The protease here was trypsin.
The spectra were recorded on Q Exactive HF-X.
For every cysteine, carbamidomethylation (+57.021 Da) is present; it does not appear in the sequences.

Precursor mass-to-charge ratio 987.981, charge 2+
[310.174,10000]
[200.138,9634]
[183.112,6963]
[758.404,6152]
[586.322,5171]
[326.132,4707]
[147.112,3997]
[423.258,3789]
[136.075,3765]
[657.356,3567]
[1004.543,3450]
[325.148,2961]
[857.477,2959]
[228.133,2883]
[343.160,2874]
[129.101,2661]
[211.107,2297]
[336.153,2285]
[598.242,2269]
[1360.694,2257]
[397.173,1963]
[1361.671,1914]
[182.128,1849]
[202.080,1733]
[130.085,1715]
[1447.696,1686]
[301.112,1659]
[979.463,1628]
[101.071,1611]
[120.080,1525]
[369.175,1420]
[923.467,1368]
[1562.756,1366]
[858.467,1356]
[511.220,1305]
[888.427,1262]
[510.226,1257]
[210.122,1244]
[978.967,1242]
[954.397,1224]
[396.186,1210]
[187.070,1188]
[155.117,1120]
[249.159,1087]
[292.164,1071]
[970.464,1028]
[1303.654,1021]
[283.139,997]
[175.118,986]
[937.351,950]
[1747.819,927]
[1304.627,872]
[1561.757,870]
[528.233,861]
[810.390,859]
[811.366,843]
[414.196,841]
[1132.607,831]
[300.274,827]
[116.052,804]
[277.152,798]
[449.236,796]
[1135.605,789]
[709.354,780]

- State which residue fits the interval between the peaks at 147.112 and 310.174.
  A residue mass of 163.063, that of tyrosine (Y), matches the observed gap of 163.062.

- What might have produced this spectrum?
  - QVDANSGGNQFVTAYIYK: confident, 99%

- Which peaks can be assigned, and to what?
  y1 147.112, y2 310.174, y3 423.258, y4 586.322, y5 657.356, y6 758.404, y7 857.477, y8 1004.543, y9 1132.607, y11 1303.654, y12 1360.694, y13 1447.696, y14 1561.757, y16 1747.819, b2 228.133, b3 343.160, b4 414.196, b5 528.233, y1-H2O 129.101, y1-NH3 130.085, y2-H2O 292.164, b2-H2O 210.122, b2-NH3 211.107, b3-H2O 325.148, b3-NH3 326.132, b4-H2O 396.186, b4-NH3 397.173, b5-H2O 510.226, b5-NH3 511.220, b6-NH3 598.242, b10-NH3 954.397, a1 101.071, a2 200.138, parent-H2O++ 978.967, parent-NH3++ 979.463, internal DA 187.070, internal NS 202.080, internal YI-CO 249.159, internal YI 277.152, internal DAN 301.112, internal TAY 336.153, internal TAYI 449.236, Imm-F 120.080, Imm-Y 136.075, y14 13C 1562.756

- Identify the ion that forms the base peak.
  The ion y2 accounts for m/z 310.174: the last 2 residues (YK), charge 1+.